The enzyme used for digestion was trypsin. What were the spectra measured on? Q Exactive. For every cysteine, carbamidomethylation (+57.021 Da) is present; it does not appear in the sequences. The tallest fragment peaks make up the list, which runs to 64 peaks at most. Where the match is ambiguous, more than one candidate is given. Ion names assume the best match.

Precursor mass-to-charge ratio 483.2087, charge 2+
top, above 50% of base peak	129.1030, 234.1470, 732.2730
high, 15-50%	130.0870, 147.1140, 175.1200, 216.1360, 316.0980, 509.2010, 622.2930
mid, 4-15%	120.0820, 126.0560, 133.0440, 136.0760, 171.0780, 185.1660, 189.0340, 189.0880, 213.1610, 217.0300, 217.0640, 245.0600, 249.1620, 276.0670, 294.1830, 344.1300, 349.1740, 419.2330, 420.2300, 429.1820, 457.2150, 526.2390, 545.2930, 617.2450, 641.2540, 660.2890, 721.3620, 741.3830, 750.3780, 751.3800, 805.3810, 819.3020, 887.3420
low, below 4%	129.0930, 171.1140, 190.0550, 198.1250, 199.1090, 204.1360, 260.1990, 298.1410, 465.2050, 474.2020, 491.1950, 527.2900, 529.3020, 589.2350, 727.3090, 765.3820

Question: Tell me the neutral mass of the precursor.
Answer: The neutral mass is 964.403 Da, from (m/z − 1.00728) × 2.

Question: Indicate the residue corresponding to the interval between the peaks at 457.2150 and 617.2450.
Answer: They sit 160.0300 apart, and that matches cysteine (C) with carbamidomethylation (residue mass 160.0306).

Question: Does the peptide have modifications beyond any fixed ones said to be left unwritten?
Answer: Yes. What should be reported: oxidation on M1 and dehydration on D2.

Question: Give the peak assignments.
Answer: 147.11 y1 +K, 234.15 y2 +S, 349.17 y3 +D, 509.20 y4 +C, 622.29 y5 +L, 721.36 y6 +V, 245.06 b2 +M(ox)D(-h2o), 344.13 b3 +V, 457.22 b4 +L, 617.25 b5 +C, 732.27 b6 +D, 819.30 b7 +S, 129.10 y1-H2O, 130.09 y1-NH3, 216.14 y2-H2O, 491.20 y4-H2O, 217.06 a2, 474.20 p-H2O++, 185.17 int. VL-CO, 213.16 int. VL, 276.07 int. CD, 133.04 imm(C(cam))

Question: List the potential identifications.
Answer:
1) M(ox)D(-h2o)VLCDSK - highly likely, 90%

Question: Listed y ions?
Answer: y1, y2, y3, y4, y5 and y6.